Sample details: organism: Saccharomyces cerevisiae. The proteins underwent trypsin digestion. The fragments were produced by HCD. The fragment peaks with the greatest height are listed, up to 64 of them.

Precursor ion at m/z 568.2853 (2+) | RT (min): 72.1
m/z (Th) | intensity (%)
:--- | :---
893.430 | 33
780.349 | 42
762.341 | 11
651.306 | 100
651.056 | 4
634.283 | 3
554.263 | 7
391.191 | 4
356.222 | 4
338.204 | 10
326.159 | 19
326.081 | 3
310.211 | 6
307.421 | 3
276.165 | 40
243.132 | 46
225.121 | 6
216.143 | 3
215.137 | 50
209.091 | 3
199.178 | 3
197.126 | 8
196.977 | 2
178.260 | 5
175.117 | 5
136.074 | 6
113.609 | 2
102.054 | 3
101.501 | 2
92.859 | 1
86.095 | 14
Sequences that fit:
1) ELIEPYDTR: 99%
Modifications: none; Elemental formula: C50H78N12O18; Monoisotopic mass: 1134.5557 Da; Error: +0.3 ppm; Matched intensity: 90%; Order not shown by the fragments: E1-L2
Assigned peaks:
86.095 → imm(L/I)
102.054 → a1
136.074 → imm(Y)
175.117 → y1
215.137 → a2
225.121 → b2-H2O
243.132 → b2
276.165 → y2
326.159 → y5^2
338.204 → b3-H2O
356.222 → b3
391.191 → y3
554.263 → y4
634.283 → y5-NH3
651.306 → y5
762.341 → y6-H2O
780.349 → y6
893.430 → y7